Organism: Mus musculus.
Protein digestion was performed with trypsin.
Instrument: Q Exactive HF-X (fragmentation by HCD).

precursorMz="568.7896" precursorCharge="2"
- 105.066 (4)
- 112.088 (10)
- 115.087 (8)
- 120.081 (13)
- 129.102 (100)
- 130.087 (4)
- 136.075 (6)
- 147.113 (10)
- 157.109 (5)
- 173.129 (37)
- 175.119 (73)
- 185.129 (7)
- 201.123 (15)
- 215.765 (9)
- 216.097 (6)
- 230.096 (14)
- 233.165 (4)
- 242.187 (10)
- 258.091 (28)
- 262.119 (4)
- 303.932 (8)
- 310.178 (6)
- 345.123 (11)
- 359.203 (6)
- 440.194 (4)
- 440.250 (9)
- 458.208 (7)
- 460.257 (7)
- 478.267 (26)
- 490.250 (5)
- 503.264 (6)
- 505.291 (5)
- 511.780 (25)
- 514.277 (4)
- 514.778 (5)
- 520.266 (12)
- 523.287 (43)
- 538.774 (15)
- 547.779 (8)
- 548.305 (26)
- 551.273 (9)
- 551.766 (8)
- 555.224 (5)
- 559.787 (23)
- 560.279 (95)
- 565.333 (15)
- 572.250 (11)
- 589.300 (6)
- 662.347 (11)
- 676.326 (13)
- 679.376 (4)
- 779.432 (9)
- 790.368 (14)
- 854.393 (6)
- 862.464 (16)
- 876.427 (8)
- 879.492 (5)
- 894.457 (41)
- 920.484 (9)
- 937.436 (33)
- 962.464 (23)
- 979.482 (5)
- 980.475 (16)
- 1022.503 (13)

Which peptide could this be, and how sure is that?
1) PC[Carbamidomethyl]SLNPHRR - very high, 99%

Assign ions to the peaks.
112.088 (immonium R-NH3), 157.109 (y1-H2O+), 173.129 (internal SL-CO), 175.119 (y1+), 201.123 (internal SL), 230.096 (a2+), 258.091 (b2+), 345.123 (b3+), 440.194 (b4-H2O+), 440.250 (y7++), 458.208 (b4+), 520.266 (y8++), 548.305 (y4-NH3+), 555.224 (b5-NH3+), 559.787 (precursor-H2O++), 560.279 (precursor-NH3++), 565.333 (y4+), 572.250 (b5+), 662.347 (y5-NH3+), 679.376 (y5+), 862.464 (y7-NH3+), 879.492 (y7+), 962.464 (b8+), 1022.503 (y8-NH3+)

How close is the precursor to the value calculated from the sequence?
Calculated m/z 568.7907 implies an error of -2.0 ppm.

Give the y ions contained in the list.
y1, y4, y5, y7 and y8.

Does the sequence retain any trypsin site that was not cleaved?
Missed after R8; count 1.

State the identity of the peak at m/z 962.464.
At m/z 962.464: b8+, corresponding to the first 8 residues (PCSLNPHR), charge 1+.